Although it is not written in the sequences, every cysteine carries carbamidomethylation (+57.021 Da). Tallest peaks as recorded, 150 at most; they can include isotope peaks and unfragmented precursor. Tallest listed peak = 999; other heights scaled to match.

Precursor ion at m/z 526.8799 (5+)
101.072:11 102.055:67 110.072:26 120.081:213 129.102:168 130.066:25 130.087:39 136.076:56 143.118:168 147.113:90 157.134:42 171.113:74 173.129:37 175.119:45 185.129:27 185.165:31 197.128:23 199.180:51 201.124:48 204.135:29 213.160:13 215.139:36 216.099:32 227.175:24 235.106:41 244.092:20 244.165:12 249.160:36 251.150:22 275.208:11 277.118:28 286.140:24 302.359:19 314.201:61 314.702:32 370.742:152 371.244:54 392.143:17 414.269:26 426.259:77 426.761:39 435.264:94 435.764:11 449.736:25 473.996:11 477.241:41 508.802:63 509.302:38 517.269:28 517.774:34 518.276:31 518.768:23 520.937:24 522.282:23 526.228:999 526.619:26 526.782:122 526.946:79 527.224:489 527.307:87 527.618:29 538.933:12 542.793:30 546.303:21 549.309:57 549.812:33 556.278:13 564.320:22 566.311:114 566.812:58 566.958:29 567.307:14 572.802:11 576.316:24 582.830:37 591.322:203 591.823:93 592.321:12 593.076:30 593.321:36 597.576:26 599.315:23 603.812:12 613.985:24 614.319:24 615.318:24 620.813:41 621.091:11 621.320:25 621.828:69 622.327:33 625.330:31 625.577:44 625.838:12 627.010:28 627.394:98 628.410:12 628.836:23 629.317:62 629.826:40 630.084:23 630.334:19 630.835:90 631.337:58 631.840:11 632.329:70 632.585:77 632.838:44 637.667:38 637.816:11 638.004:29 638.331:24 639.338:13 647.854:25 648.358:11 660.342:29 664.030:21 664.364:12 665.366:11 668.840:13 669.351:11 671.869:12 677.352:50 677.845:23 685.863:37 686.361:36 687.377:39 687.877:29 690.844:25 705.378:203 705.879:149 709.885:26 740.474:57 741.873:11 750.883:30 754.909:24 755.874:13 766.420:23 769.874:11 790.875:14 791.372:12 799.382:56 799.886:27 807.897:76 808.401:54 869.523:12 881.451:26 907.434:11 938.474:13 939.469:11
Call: NEESKKRQWALEDFEIGRPLGK (0.99)
Elemental formula: C116H184N34O36 | Bonds covered: 11 of 21 | Taxon: Homo sapiens | Neutral mass: 2629.363 Da | Order not shown by the fragments: N1-E2, E3-A10, G17-R18, P19-L20
Ions assigned: 120.081 [imm F]; 129.102 [y1-H2O]; 370.742 [y7(2+)]; 566.311 [y10(2+)]; 627.394 [y6]; 435.264 [y8(2+)]; 630.835 [y11(2+)]; 147.113 [y1]; 426.259 [y8-H2O(2+)]; 807.897 [b13(2+)]; 621.828 [y11-H2O(2+)]; 102.055 [imm E]; 508.802 [y9(2+)]; 629.317 [b10(2+)]; 314.201 [y6(2+)]; 566.812 [y10(2+) 13C]; 631.337 [y11(2+) 13C]; 740.474 [y7]; 799.382 [b13-NH3(2+)]; 808.401 [b13(2+) 13C]; 371.244 [y7(2+) 13C]; 677.352 [b11-NH3(2+)]; 620.813 [b10-NH3(2+)]; 687.377 [y12(2+)]; 130.087 [y1-NH3]; 426.761 [y8-H2O(2+) 13C]; 509.302 [y9(2+) 13C]; 685.863 [b11(2+)]; 686.361 [b11(2+) 13C]; 622.327 [y11-H2O(2+) 13C]; 216.099 [a2]; 314.702 [y6(2+) 13C]; 687.877 [y12(2+) 13C]; 204.135 [y2]; 799.886 [b13-NH3(2+) 13C]; 414.269 [y4]; 621.320 [b10-NH3(2+) 13C]; 244.092 [b2]; 392.143 [EDF internal]; 869.523 [y8]; 538.933 [b13(3+)]; 101.072 [imm Q]; 741.873 [b12-NH3(2+)]; 631.840 [y11(2+) 13C2]; 435.764 [y8(2+) 13C]

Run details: This sample is of Homo sapiens origin. Sample details: material: cultured breast cancer cells. The protein sample was treated with trypsin for digestion. Fragmentation technique: HCD.